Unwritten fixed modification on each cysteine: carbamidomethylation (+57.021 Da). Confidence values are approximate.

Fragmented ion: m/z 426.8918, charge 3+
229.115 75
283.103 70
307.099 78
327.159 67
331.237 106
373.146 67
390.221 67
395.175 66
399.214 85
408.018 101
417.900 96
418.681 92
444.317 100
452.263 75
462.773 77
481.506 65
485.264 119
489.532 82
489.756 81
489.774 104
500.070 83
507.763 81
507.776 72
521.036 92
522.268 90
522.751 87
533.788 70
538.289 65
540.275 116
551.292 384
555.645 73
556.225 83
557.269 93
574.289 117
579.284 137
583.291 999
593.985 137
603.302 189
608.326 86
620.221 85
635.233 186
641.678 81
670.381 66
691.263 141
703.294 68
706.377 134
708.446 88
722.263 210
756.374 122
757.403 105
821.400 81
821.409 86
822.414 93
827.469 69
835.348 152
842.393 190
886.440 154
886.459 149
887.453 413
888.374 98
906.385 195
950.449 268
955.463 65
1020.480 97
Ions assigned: {"y3 +AIK": 331.24, "y4 +L": 444.32, "y6 +M[Oxidation]D": 706.38, "y7 +D": 821.41, "y8 +E": 950.45, "y10++ +SK": 583.29, "b7": 835.35, "y7-CH4SO": 757.40, "y10-CH4SO++": 551.29, "y10-H2O++": 574.29, "b6-NH3": 703.29}
First choice: ISKEDM[Oxidation]DLAIK
Confidence: 99%
Mods: oxidation on M6; Theoretical neutral mass: 1277.6537 Da; Backbone bonds with an ion: 6 of 10; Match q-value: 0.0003; Organism: Candidatus Lokiarchaeum; Residues whose order the peaks leave open: S2-K3, M6-D7, A9-K11

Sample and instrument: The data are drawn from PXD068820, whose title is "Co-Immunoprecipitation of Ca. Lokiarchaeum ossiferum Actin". The sample is from Candidatus Lokiarchaeum ossiferum. Recorded for this sample: material: formaldehyde-crosslinked cell lysate; treatment: anti-Lokiactin antibody pull-down; extract: immunoprecipitation, on-bead digest. The digesting enzyme was trypsin. Instrument = timsTOF HT.